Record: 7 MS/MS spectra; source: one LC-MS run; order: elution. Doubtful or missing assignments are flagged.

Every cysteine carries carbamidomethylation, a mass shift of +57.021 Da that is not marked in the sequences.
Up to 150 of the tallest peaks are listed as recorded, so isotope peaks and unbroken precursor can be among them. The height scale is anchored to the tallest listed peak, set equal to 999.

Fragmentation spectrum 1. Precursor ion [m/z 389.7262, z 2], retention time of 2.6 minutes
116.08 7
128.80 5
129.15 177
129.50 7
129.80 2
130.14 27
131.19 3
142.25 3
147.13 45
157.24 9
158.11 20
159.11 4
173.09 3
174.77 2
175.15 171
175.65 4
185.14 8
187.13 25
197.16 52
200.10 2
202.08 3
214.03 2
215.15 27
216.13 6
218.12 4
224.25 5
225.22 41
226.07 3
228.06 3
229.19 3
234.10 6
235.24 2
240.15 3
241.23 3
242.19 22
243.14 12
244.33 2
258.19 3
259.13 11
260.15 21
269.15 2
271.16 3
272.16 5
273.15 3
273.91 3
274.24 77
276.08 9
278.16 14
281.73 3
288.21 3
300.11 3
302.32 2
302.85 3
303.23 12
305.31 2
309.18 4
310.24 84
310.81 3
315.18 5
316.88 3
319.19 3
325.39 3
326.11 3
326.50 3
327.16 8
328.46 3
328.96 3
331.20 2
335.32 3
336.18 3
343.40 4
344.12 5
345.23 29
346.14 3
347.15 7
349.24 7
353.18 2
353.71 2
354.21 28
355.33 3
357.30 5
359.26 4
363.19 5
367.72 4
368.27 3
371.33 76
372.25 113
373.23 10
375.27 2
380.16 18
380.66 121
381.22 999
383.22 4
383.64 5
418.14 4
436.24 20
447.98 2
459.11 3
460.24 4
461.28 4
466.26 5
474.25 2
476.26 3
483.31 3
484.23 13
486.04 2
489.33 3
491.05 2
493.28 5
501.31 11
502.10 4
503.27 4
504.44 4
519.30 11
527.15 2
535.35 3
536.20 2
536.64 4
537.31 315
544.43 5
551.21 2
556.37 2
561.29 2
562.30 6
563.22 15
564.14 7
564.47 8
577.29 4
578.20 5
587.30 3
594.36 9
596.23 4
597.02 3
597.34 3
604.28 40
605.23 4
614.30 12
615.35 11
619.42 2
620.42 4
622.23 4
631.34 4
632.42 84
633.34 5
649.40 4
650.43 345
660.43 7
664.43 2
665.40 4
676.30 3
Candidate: KITSAMK (probable, 95%)
Theoretical neutral mass: 777.4419 Da | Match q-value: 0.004
Assigned peaks: 129.15 -> y1-H2O | 147.13 -> y1 | 225.22 -> b2-NH3 | 242.19 -> b2 | 380.66 -> precursor-H2O²⁺ | 537.31 -> y5 | 604.28 -> a6 | 632.42 -> b6 | 633.34 -> b6 iso1 | 650.43 -> y6

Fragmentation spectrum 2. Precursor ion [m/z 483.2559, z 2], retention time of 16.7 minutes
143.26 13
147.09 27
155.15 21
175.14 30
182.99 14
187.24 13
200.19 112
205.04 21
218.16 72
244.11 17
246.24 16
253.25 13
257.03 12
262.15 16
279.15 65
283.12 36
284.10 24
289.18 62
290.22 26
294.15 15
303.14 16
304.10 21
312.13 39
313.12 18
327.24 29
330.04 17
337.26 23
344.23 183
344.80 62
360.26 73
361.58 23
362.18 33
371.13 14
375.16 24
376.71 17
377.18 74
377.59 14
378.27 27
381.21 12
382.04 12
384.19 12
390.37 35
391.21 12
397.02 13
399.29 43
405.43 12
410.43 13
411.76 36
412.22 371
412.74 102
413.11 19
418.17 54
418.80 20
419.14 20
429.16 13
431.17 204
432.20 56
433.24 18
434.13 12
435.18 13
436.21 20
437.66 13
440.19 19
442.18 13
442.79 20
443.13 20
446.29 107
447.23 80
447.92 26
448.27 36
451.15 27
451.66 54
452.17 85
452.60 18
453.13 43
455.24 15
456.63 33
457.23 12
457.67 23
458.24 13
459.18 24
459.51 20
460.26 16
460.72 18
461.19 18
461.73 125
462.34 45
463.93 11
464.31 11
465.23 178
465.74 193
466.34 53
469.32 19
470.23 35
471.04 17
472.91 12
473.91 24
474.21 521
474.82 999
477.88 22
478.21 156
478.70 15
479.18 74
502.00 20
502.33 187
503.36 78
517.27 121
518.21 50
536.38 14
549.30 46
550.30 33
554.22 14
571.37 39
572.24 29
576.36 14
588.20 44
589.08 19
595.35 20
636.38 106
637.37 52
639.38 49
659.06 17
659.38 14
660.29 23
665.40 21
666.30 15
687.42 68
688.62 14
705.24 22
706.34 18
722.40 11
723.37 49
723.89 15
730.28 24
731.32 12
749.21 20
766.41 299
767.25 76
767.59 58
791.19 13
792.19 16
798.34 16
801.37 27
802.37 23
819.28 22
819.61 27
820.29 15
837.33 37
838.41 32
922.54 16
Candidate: no peptide assigned

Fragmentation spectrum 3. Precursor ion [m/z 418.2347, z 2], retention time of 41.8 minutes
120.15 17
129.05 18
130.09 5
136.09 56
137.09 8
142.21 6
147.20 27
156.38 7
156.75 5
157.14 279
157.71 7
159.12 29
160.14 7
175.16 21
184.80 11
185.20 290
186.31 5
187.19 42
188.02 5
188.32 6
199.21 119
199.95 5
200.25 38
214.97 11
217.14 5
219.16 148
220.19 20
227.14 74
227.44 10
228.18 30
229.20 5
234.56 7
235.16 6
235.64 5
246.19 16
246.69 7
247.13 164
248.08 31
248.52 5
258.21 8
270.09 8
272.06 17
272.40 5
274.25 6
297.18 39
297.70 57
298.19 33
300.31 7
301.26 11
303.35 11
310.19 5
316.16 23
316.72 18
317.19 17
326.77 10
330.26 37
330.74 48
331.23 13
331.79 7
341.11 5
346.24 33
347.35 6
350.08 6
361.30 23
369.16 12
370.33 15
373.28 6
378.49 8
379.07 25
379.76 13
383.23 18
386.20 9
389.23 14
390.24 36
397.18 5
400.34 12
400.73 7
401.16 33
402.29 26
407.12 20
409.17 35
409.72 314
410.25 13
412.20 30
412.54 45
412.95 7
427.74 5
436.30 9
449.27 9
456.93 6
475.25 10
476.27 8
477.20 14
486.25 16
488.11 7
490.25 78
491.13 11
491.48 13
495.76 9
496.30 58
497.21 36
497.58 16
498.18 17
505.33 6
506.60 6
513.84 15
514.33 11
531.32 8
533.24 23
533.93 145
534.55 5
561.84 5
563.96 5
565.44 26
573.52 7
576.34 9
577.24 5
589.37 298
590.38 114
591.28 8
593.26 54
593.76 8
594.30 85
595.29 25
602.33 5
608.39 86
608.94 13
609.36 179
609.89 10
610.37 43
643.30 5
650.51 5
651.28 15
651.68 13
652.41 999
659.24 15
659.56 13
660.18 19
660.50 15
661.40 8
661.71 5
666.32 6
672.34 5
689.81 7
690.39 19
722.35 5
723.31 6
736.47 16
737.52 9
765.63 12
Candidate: VFVESVR (possible, 55%); alternatively something unlisted (possible, 45%)
Assigned peaks: 157.14 -> y1-H2O | 175.16 -> y1 | 219.16 -> a2 | 247.13 -> b2 | 346.24 -> b3 | 361.30 -> y3 | 490.25 -> y4 | 491.13 -> y4 iso1 | 589.37 -> y5 | 590.38 -> y5 iso1

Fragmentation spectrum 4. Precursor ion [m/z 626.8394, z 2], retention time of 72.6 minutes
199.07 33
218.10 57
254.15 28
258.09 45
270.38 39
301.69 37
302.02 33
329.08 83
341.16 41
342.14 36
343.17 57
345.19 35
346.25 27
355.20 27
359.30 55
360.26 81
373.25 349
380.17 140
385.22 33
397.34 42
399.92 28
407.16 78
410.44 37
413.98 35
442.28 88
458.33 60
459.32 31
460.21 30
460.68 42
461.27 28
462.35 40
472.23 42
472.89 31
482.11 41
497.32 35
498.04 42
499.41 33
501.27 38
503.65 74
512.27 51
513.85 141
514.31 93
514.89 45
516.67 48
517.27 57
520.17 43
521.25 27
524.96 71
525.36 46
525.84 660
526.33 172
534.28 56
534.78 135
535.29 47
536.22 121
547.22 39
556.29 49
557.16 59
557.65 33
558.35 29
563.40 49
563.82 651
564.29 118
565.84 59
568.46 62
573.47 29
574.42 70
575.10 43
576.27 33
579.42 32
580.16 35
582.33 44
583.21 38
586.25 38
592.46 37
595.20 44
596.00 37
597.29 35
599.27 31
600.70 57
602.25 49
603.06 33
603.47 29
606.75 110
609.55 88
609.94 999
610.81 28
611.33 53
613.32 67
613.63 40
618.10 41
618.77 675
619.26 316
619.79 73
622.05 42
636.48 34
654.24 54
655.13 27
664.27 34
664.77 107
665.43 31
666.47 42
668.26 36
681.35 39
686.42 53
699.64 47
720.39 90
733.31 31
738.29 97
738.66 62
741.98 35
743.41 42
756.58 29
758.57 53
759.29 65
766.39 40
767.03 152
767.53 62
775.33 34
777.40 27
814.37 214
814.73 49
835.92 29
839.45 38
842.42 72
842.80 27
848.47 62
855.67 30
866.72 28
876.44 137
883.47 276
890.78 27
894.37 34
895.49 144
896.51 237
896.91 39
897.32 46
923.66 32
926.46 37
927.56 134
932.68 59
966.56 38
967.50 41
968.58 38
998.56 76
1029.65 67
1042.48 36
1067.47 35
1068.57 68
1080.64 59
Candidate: no peptide assigned

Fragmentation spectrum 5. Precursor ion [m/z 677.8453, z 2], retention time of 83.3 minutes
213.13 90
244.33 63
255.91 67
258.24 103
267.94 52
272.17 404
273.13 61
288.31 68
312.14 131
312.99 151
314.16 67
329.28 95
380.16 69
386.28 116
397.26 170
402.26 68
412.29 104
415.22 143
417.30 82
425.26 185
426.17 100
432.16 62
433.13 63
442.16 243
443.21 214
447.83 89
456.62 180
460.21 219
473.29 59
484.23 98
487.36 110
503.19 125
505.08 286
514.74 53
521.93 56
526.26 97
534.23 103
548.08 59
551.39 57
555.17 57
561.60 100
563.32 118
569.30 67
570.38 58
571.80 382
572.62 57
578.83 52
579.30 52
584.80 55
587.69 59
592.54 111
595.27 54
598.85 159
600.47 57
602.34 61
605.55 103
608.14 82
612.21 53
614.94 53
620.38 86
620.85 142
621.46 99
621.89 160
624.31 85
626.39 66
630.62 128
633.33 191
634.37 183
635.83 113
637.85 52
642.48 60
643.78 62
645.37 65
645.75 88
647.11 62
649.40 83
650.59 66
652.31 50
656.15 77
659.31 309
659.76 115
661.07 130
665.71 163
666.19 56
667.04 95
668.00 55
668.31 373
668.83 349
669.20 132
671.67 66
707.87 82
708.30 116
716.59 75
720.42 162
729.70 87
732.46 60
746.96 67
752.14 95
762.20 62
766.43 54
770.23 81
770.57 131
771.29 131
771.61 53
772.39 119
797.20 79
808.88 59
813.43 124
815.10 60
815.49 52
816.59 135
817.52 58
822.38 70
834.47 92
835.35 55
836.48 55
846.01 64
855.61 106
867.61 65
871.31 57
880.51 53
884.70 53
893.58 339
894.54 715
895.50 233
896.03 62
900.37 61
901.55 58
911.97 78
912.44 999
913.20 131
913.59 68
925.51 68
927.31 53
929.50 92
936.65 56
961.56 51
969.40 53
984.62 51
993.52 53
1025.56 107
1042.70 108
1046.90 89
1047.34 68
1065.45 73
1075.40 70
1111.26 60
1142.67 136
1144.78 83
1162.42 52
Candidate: unidentified

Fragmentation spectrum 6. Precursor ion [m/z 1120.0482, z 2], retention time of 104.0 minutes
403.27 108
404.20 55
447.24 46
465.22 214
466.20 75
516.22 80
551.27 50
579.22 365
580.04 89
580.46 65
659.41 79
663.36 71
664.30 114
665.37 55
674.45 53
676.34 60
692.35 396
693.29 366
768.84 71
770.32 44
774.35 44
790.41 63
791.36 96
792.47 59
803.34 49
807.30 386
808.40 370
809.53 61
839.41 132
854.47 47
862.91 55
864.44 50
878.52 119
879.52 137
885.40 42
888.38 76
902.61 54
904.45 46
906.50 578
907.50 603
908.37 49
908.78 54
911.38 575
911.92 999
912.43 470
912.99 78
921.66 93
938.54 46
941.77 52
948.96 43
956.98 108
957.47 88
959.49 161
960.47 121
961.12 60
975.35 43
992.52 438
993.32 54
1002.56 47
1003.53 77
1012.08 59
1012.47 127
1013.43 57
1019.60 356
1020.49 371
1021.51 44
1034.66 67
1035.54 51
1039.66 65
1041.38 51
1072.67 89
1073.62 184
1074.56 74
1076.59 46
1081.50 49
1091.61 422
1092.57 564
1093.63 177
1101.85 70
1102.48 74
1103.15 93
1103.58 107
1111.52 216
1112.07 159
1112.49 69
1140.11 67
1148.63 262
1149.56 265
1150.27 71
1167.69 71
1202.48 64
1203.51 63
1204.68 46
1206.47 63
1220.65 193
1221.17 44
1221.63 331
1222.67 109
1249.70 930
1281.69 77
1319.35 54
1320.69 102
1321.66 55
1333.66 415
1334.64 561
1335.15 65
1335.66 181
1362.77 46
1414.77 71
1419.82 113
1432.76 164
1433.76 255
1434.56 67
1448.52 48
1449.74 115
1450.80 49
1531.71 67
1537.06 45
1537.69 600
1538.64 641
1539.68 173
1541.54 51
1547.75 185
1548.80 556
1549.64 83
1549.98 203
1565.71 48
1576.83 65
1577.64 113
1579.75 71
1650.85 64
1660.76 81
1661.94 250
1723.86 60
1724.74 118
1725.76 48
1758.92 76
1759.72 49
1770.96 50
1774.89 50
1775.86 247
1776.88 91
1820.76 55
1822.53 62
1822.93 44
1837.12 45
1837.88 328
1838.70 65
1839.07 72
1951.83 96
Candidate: unassigned

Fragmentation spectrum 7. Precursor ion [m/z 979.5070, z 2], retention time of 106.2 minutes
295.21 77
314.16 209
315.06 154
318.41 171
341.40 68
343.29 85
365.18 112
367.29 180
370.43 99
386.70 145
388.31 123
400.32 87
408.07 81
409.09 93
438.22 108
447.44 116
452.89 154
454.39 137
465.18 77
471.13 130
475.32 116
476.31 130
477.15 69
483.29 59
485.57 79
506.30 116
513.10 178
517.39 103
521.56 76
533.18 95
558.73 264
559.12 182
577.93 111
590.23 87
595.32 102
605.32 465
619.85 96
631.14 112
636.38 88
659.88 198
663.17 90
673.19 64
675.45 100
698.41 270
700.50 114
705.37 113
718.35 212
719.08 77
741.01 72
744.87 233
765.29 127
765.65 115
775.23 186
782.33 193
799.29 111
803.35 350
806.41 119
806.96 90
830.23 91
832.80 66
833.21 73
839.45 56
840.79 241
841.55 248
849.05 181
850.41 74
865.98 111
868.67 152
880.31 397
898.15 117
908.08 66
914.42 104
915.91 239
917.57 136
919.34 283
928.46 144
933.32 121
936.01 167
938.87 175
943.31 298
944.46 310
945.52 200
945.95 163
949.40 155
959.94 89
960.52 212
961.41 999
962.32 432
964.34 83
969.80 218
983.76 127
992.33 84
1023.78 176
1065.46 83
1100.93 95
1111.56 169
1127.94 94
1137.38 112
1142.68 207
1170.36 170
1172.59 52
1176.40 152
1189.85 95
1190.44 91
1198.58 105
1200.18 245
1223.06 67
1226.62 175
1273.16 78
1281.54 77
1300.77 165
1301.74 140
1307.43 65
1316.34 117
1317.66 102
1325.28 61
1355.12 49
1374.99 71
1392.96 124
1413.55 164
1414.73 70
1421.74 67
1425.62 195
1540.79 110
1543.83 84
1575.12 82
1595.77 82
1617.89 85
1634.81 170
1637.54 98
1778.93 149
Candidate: unassigned

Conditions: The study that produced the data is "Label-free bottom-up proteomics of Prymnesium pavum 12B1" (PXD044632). Organism of origin: Prymnesium parvum. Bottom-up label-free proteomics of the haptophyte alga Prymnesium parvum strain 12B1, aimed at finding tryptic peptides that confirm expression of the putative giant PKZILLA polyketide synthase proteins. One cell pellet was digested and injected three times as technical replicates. Recorded for this sample: strain: 12B1; material: lyophilized cell pellet; extract: tryptic peptides (urea/SDS lysate). The protein sample was treated with trypsin for digestion. Instrument: Orbitrap Fusion, CID. The fragment scans are low resolution (about ±0.5 m/z).